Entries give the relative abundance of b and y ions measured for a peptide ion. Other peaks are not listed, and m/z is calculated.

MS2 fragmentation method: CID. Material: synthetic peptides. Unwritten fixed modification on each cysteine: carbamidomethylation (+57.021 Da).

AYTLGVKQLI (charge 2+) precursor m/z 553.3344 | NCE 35
  235.108   8 (b(2))
  245.186   10 (y(2))
  329.218   1 (y(6)^2)
  336.155   15 (b(3))
  367.216   1 (b(7)^2)
  373.245   3 (y(3))
  385.760   1 (y(7)^2)
  431.245   39 (b(8)^2)
  436.284   7 (y(8)^2)
  449.239   6 (b(4))
  487.787   100 (b(9)^2)
  501.340   35 (y(4))
  506.261   5 (b(5))
  600.408   11 (y(5))
  605.329   25 (b(6))
  657.429   42 (y(6))
  733.424   12 (b(7))
  770.513   14 (y(7))
  861.483   33 (b(8))
  871.561   18 (y(8))
  974.567   46 (b(9))

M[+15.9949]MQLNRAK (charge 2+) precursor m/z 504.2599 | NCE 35
  147.113   7 (y(1))
  218.150   11 (y(2))
  279.083   23 (b(2))
  301.193   2 (y(5)^2)
  365.222   18 (y(6)^2)
  374.251   25 (y(3))
  395.689   11 (b(6)^2)
  407.142   39 (b(3))
  430.742   26 (y(7)^2)
  431.207   26 (b(7)^2)
  488.294   58 (y(4))
  520.226   6 (b(4))
  601.378   67 (y(5))
  634.269   5 (b(5))
  729.437   100 (y(6))
  790.370   18 (b(6))
  860.477   17 (y(7))
  861.407   45 (b(7))

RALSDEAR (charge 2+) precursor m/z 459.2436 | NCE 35
  175.119   26 (y(1))
  228.146   2 (b(2))
  246.156   99 (y(2))
  272.148   9 (b(5)^2)
  289.132   66 (y(5)^2)
  341.230   5 (b(3))
  372.188   2 (b(7)^2)
  375.199   89 (y(3))
  381.193   19 (y(7)^2)
  490.226   5 (y(4))
  543.289   96 (b(5))
  577.258   4 (y(5))
  672.331   100 (b(6))
  690.342   12 (y(6))
  743.368   16 (b(7))
  761.379   8 (y(7))

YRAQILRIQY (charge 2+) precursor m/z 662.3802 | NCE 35
  310.140   1 (y(2))
  316.679   1 (b(5)^2)
  320.172   5 (b(2))
  373.221   1 (b(6)^2)
  391.209   2 (b(3))
  403.250   1 (y(6)^2)
  423.224   1 (y(3))
  451.272   15 (b(7)^2)
  467.279   1 (y(7)^2)
  507.814   4 (b(8)^2)
  519.267   3 (b(4))
  571.843   12 (b(9)^2)
  579.325   4 (y(4))
  580.849   100 (y(9)^2)
  632.352   7 (b(5))
  692.409   7 (y(5))
  745.436   6 (b(6))
  805.493   5 (y(6))
  901.537   1 (b(7))
  933.552   5 (y(7))
  1004.589   20 (y(8))
  1014.621   1 (b(8))
  1142.679   1 (b(9))
  1160.690   1 (y(9))

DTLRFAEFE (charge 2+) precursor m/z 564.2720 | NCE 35
  217.082   2 (b(2))
  295.129   60 (y(2))
  330.166   1 (b(3))
  352.690   1 (b(6)^2)
  417.211   2 (b(7)^2)
  424.171   14 (y(3))
  456.235   2 (y(7)^2)
  486.267   18 (b(4))
  490.745   34 (b(8)^2)
  495.209   5 (y(4))
  506.759   1 (y(8)^2)
  633.336   6 (b(5))
  642.277   15 (y(5))
  704.373   41 (b(6))
  798.378   9 (y(6))
  833.415   100 (b(7))
  911.462   7 (y(7))
  980.484   49 (b(8))